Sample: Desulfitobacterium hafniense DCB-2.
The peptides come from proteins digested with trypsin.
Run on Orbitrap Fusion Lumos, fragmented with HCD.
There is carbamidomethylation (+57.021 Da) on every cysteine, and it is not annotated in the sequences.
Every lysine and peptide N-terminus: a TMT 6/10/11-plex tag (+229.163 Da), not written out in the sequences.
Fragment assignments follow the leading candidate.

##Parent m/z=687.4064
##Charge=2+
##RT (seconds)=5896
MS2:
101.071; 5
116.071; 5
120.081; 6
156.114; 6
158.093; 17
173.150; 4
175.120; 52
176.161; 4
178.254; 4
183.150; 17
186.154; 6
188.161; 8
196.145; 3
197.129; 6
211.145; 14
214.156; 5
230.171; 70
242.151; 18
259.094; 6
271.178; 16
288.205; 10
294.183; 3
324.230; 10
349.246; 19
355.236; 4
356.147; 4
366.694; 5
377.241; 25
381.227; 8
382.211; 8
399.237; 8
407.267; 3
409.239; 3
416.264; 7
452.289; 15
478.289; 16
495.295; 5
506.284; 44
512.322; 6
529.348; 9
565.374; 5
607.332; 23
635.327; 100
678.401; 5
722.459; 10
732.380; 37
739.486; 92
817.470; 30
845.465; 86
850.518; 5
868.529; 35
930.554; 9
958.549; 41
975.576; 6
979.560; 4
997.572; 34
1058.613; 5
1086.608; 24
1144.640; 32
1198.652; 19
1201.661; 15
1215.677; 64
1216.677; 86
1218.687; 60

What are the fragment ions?
175.120	y1 +R
288.205	y2 +I
416.264	y3 +Q
529.348	y4 +L
739.486	y6 +PI
868.529	y7 +E
997.572	y8 +E
377.241	b1 +F
506.284	b2 +E
635.327	b3 +E
732.380	b4 +P
845.465	b5 +I
958.549	b6 +L
1086.608	b7 +Q
158.093	y1-NH3
271.178	y2-NH3
399.237	y3-NH3
512.322	y4-NH3
722.459	y6-NH3
850.518	y7-H2O
979.560	y8-H2O
349.246	a1
478.289	a2
607.332	a3
817.470	a5
930.554	a6
1058.613	a7
678.401	p-H2O^2
183.150	int PI-CO
211.145	int PI
214.156	int LQ-CO
242.151	int LQ
259.094	int EE
324.230	int PIL
355.236	int ILQ
356.147	int EEP
452.289	int PILQ
565.374	int PILQI
101.071	immonium Q
120.081	immonium F
230.171	whole tag

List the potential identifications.
FEEPILQIR, 99%

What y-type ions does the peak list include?
y1, y2, y3, y4, y6, y7 and y8.

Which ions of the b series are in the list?
b1, b2, b3, b4, b5, b6 and b7.

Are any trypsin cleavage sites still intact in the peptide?
None present.

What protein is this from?
Molybdopterin molybdenumtransferase (Dhaf_2761, B8FWH4), residues 159 to 167.